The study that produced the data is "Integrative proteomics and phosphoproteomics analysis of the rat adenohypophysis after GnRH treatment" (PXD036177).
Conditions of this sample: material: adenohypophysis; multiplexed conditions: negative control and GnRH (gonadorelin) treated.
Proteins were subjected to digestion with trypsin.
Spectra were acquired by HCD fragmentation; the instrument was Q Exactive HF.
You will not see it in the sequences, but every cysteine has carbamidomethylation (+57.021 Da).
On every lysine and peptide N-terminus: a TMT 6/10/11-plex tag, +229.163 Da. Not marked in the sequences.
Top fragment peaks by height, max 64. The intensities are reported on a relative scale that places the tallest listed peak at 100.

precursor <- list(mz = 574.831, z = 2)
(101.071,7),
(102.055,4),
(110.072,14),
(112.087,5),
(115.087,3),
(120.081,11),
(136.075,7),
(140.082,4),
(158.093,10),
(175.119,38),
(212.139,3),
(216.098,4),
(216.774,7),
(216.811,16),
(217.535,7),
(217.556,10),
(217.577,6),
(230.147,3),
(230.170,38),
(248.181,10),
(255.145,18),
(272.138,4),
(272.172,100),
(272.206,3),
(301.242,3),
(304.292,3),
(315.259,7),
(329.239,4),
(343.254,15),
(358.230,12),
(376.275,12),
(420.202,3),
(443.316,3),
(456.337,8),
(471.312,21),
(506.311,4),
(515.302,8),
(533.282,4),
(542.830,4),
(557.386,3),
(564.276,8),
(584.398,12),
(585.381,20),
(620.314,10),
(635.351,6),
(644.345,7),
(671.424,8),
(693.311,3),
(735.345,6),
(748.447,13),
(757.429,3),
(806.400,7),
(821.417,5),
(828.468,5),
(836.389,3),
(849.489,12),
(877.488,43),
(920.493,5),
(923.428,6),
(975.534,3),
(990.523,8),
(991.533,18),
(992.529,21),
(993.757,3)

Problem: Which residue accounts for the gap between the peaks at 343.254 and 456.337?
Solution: Spacing 113.083 -> leucine or isoleucine (L/I), residue mass 113.084.

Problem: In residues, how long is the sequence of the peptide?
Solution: It contains 7 residues.

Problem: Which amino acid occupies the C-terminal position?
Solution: Arginine, written R.

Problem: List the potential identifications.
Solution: LLEYEPR, probability 0.99

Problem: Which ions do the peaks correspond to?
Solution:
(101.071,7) ?,
(102.055,4) imm. E,
(110.072,14) ?,
(112.087,5) imm. R-NH3,
(115.087,3) ?,
(120.081,11) ?,
(136.075,7) imm. Y,
(140.082,4) ?,
(158.093,10) y(1)-NH3+,
(175.119,38) y(1)+,
(212.139,3) ?,
(216.098,4) ?,
(216.774,7) ?,
(216.811,16) ?,
(217.535,7) ?,
(217.556,10) ?,
(217.577,6) ?,
(230.147,3) ?,
(230.170,38) intact tag,
(248.181,10) ?,
(255.145,18) y(2)-NH3+,
(272.138,4) ?,
(272.172,100) y(2)+,
(272.206,3) ?,
(301.242,3) ?,
(304.292,3) ?,
(315.259,7) a(1)+,
(329.239,4) ?,
(343.254,15) b(1)+,
(358.230,12) ?,
(376.275,12) ?,
(420.202,3) ?,
(443.316,3) ?,
(456.337,8) b(2)+,
(471.312,21) ?,
(506.311,4) ?,
(515.302,8) ?,
(533.282,4) ?,
(542.830,4) ?,
(557.386,3) a(3)+,
(564.276,8) y(4)+,
(584.398,12) ?,
(585.381,20) b(3)+,
(620.314,10) ?,
(635.351,6) ?,
(644.345,7) ?,
(671.424,8) ?,
(693.311,3) y(5)+,
(735.345,6) ?,
(748.447,13) b(4)+,
(757.429,3) ?,
(806.400,7) y(6)+,
(821.417,5) ?,
(828.468,5) ?,
(836.389,3) ?,
(849.489,12) a(5)+,
(877.488,43) b(5)+,
(920.493,5) ?,
(923.428,6) ?,
(975.534,3) ?,
(990.523,8) ?,
(991.533,18) ?,
(992.529,21) ?,
(993.757,3) ?